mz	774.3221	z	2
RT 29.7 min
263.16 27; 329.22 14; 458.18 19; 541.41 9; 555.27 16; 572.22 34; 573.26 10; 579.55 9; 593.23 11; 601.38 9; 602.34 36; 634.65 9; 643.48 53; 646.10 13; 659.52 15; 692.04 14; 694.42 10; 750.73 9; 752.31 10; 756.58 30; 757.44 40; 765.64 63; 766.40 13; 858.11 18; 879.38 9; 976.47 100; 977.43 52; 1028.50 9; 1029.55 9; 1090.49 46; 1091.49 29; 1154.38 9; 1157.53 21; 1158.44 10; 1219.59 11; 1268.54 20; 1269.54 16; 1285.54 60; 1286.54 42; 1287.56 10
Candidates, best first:
1) C[Carbamidomethyl]PAENPGC[Carbamidomethyl]RDQPF | 99%
Molecular formula: C63H94N20O22S2; Monoisotopic mass: 1546.6293 Da; Precursor mass error: +0.2 ppm; Share of listed intensity explained: 74%; Bond coverage: 9 of 12; Protein match: Fibulin-5 (FBLN5, Q9UBX5); Taxon: Homo sapiens; Measured neutral mass: 1546.630 Da; Cleavage: one end was not made by the enzyme
Identified fragments: y2 263.16; b3 329.22; b4 458.18; b5-NH3 555.27; b5 572.22; b5+i 573.26; y10-H2O²⁺ 601.38; b11²⁺ 643.48; y11²⁺ 646.10; b12²⁺ 692.04; y12²⁺ 694.42; precursor-H2O²⁺ 765.64; y7 879.38; y8 976.47; y8+i 977.43; y9 1090.49; y9+i 1091.49; b10 1157.53; b10+i 1158.44; y10 1219.59; b11-NH3 1268.54; b11-NH3+i 1269.54; b11 1285.54; b11+i 1286.54

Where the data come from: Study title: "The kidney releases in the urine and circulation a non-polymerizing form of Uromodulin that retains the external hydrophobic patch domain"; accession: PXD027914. organism=Homo sapiens. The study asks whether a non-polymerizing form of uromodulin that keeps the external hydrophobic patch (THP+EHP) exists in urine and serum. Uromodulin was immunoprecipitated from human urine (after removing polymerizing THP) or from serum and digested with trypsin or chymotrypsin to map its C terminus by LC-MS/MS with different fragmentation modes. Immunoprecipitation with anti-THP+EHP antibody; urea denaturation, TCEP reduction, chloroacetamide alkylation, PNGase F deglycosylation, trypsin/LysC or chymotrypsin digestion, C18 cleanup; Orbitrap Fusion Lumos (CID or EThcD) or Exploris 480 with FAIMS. Conditions of this sample: method: Orbitrap Fusion Lumos, chymotrypsin digest, CID. Proteins were proteolysed with chymotrypsin. Which fragmentation method? CID. Low-resolution MS/MS; allow 0.5 m/z on fragment masses.